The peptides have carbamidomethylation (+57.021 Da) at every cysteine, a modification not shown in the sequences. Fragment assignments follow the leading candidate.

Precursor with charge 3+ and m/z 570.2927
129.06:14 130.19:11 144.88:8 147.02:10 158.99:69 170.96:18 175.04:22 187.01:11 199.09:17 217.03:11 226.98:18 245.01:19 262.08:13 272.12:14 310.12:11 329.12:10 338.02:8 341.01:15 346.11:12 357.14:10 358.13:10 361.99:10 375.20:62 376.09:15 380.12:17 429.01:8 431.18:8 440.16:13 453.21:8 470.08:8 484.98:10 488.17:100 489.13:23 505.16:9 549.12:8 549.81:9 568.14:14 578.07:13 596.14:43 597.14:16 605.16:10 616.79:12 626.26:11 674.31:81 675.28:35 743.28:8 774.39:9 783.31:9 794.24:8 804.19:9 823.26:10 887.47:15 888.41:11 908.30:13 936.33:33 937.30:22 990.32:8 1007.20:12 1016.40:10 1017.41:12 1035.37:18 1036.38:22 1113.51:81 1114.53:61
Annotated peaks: 158.99 immonium W, 175.04 y1, 217.03 b2, 245.01 y2-17, 262.08 y2, 346.11 b3, 357.14 y3-18, 375.20 y3, 376.09 y3 isotope, 431.18 a4, 488.17 y4, 489.13 y4 isotope, 568.14 a5, 596.14 b5, 597.14 b5 isotope, 616.79 y10-18^2, 626.26 y10^2, 674.31 y5, 675.28 y5 isotope, 794.24 a7, 804.19 y13^2 or b7-18, 887.47 y7, 888.41 y7 isotope, 936.33 b8, 937.30 b8 isotope, 1016.40 y8, 1017.41 b9-18, 1035.37 b9, 1113.51 y9, 1114.53 y9 isotope
Best hit: TDEIHPENVWLLSR (prob. 99%)
Mods: none
Elemental formula: C76H117N21O24
Calculated monoisotopic mass: 1707.8580 Da
Backbone bonds with an ion: 12 of 13
Source protein: Cyanophycin synthetase (Tery_1965, Q113V7)
Position in protein: 405-418
Residues the ladder does not order: T1-D2

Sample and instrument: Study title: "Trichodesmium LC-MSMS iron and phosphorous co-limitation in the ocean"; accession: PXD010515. Taxonomy: Trichodesmium erythraeum IMS101. Recorded for this sample: strain: IMS101. Proteins were cut into peptides with trypsin. Spectrometer: Orbitrap Fusion. The fragment scans are low resolution (about ±0.5 m/z).